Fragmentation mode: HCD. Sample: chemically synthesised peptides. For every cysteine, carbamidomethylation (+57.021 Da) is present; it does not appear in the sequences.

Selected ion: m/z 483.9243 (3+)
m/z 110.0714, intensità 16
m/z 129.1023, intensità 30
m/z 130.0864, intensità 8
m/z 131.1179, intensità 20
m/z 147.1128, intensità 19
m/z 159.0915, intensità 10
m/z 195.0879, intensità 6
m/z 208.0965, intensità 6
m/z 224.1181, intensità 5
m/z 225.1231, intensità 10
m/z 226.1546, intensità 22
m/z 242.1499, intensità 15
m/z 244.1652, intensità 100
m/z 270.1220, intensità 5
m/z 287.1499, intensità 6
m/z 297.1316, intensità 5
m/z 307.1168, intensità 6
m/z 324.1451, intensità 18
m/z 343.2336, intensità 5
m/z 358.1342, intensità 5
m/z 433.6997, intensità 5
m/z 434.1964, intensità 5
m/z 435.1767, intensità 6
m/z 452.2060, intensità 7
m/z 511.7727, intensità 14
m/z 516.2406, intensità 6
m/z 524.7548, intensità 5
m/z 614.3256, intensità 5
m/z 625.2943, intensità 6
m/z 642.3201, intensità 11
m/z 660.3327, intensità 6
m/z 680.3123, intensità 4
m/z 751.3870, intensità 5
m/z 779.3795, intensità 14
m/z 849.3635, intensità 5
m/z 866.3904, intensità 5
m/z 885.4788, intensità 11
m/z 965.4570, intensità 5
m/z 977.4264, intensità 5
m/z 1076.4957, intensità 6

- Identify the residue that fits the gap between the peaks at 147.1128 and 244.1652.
  The distance between the peaks is 97.0524, which fits the residue mass of proline (P), 97.0528.

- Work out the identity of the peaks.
  147.11,y1
244.17,y2
343.23,y3
885.48,y8
511.77,y9²⁺
242.15,b2
129.10,y1-H2O
130.09,y1-NH3
226.15,y2-H2O
660.33,y11-NH3²⁺
225.12,b2-NH3
195.09,internal-HG
324.15,internal-WH
358.13,internal-DNQ
452.21,internal-QWH
110.07,imm. H
159.09,imm. W

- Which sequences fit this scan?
  1. IQWHGKDNQVPK (0.99)

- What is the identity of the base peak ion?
  m/z 244.1652, ion y2, the last 2 residues (PK), charge 1+.

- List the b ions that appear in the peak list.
  b2.

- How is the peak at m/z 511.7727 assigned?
  The signal at m/z 511.7727 corresponds to y9²⁺, namely the last 9 residues (HGKDNQVPK), charge 2+.